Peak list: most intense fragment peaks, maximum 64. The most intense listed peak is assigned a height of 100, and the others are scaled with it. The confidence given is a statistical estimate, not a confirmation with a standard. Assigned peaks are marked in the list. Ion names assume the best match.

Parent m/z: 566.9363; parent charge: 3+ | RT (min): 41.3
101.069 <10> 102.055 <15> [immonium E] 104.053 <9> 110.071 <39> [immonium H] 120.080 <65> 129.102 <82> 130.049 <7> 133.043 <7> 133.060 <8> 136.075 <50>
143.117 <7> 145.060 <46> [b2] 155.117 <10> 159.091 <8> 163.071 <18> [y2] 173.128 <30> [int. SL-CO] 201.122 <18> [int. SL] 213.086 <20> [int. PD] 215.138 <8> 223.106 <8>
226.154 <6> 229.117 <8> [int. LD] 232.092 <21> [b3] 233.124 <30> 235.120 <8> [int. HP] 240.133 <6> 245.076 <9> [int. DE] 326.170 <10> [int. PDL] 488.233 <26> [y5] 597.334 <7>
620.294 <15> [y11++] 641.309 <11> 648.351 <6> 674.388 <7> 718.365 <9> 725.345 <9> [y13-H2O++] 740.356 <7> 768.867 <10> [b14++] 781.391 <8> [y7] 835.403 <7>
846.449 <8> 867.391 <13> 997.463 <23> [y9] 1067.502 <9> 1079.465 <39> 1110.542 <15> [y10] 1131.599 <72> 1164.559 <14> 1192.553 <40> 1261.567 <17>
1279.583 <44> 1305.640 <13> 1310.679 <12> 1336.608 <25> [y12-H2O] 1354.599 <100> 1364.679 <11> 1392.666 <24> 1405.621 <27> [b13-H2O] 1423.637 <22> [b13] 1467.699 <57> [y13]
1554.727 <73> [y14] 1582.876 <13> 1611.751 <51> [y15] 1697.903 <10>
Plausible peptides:
  SGSLDELSERHPDLSG, probability 99%
Formula: C69H111N21O29
Monoisotopic mass: 1697.7857 Da
Precursor error: +0.8 ppm
Bond coverage: 10 of 15

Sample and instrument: The analysed material came from Mus musculus. Tissue homogenised in 6M guanidine HCl, proteins precipitated with 80% acetonitrile, HLB micro-elution SPE, reduction and alkylation; nano and normal flow LC-MS/MS on Ultimate 3000 with Q Exactive Plus, data-dependent acquisition, intact peptide search. The sample: extract: 80% acetonitrile supernatant, HLB solid phase extraction, reduced and alkylated peptides. These peptides were analyzed without prior protease digestion.